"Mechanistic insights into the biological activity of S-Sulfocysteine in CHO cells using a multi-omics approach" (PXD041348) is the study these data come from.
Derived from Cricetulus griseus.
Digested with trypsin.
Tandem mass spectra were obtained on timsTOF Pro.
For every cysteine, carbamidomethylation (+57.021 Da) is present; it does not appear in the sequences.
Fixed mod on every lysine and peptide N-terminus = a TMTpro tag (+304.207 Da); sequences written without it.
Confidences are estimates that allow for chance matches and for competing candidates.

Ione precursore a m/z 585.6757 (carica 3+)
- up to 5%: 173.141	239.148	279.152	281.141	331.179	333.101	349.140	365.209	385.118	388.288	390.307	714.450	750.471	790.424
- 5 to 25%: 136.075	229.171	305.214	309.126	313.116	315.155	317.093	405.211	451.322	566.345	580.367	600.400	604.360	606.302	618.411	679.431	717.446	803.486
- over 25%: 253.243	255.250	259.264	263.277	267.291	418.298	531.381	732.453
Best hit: LISNASDALDK (almost certain)
PTMs: only the fixed ones | Chemical formula: C64[13C]14H133N15[15N]4O25 | Bond coverage: 9 of 10 | Measured neutral mass: 1754.005 Da | Order not fixed by the main ion series: S6-D7
Peak assignments: 305.214 cleaved tag, 390.307 a1, 418.298 b1, 451.322 y1, 531.381 b2, 566.345 y2, 600.400 b3-H2O, 618.411 b3, 679.431 y3, 714.450 b4-H2O, 732.453 b4, 750.471 y4, 803.486 b5